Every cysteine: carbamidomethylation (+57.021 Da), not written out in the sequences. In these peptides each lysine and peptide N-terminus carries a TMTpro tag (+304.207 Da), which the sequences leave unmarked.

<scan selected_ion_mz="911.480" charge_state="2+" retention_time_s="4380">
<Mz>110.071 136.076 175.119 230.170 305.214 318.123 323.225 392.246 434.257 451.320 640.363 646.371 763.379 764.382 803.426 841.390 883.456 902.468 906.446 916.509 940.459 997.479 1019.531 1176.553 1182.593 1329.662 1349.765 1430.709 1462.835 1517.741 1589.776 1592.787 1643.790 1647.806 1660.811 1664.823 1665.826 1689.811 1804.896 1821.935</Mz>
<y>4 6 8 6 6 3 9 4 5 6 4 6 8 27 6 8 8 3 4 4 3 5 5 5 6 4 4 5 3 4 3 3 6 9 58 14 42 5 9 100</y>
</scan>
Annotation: 136.076 (imm(Y)), 175.119 (y1+), 305.214 (intact tag), 318.123 (y2-NH3+), 392.246 (b1+), 640.363 (b3+), 803.426 (b4+), 902.468 (p-H2O++), 906.446 (y8+), 916.509 (b5+), 1019.531 (y9+), 1182.593 (y10+), 1329.662 (y11+), 1430.709 (y12+)
Best hit: STFYLNSSGLICR
Reliability: 99%
Mods: only the fixed ones | Chemical formula: C74[13C]7H129N19[15N]2O24S | Explained intensity: 16% | Precursor neutral mass: 1820.945 Da | Termini: one end was not made by the enzyme

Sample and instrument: Sampled organism(s): Rattus norvegicus. Protein cleavage by trypsin. What were the spectra measured on? Q Exactive HF.